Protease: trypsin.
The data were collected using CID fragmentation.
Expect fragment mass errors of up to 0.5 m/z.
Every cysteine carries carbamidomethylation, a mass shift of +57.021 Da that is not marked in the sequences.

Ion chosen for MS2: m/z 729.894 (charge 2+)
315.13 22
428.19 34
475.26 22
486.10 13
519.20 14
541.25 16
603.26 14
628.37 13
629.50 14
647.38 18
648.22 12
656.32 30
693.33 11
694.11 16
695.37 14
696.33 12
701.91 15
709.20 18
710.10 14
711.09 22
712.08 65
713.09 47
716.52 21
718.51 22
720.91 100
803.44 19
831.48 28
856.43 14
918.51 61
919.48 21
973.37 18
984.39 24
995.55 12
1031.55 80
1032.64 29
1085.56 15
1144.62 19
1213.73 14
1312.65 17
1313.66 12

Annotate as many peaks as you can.
y4 475.26, y5 +Q 603.26, y6 +L 716.52, y7 +D 831.48, y8 +S 918.51, y9 +L 1031.55, y10 +I 1144.62, b3 +NEA 315.13, b4 +I 428.19, b5 +L 541.25, b6 +S 628.37, b8 +DL 856.43, b9 +Q 984.39, b10 +T 1085.56, b12 +QV 1312.65, precursor-H2O^2 720.91, y8 13C 919.48, y9 13C 1032.64, b12 13C 1313.66

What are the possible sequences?
1) NEAILSDLQTQVK: secure

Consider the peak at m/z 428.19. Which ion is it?
Assignment for m/z 428.19: b4, i.e. the first 4 residues (NEAI), charge 1+.